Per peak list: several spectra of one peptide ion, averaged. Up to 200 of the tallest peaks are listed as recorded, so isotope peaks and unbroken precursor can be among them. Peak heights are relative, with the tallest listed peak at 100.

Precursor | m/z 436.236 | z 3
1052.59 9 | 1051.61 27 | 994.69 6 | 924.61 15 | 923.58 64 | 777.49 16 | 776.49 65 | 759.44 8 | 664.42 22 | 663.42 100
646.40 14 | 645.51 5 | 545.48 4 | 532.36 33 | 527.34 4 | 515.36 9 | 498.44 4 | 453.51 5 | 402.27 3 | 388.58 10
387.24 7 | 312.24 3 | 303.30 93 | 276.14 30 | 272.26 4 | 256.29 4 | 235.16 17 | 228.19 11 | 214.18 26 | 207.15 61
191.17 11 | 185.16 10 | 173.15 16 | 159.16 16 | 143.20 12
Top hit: VGVGAFIMNDKR [very strong]
PTMs: none | Molecular formula: C57H95N17O16S | Order not shown by the fragments: V1-V3, N9-D10, K11-R12
Annotated peaks: {"228.19": "a3", "256.29": "b3", "303.30": "y2", "388.58": "b8^2+ or y6^2+", "453.51": "y7-H2O^2+", "515.36": "y4-NH3", "532.36": "y4", "645.51": "y5-H2O", "646.40": "y5-NH3", "663.42": "y5", "664.42": "y5 isotope", "759.44": "y6-NH3", "776.49": "y6", "777.49": "y6 isotope", "923.58": "y7", "924.61": "y7 isotope", "994.69": "y8", "1051.61": "y9", "1052.59": "y9 isotope"}

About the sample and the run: Taxon: Zea mays. Fragmentation mode: HCD. Low-resolution MS/MS; allow 0.5 m/z on fragment masses.